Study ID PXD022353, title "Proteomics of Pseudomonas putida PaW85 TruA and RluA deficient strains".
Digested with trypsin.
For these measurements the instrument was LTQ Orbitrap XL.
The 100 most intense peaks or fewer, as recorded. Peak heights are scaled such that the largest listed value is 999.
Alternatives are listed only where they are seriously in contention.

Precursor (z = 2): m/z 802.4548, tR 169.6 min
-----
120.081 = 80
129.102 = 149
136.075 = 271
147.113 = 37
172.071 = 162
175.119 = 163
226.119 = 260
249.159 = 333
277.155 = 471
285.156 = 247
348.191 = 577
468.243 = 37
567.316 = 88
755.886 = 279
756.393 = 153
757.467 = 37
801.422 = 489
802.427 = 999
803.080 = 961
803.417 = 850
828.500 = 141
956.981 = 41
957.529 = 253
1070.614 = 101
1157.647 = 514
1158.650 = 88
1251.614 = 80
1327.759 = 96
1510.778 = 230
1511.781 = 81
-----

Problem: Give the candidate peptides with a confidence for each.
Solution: IYAVSLEAAQQAIVK
Assignment confidence: 99%

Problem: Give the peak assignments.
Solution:
147.113  y1
757.467  y7
828.500  y8
957.529  y9
1070.614  y10
1157.647  y11
1327.759  y13
277.155  b2
348.191  b3
129.102  y1-H2O
249.159  a2
136.075  immonium Y
1158.650  y11 isotope

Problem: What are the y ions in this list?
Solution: y1, y7, y8, y9, y10, y11 and y13.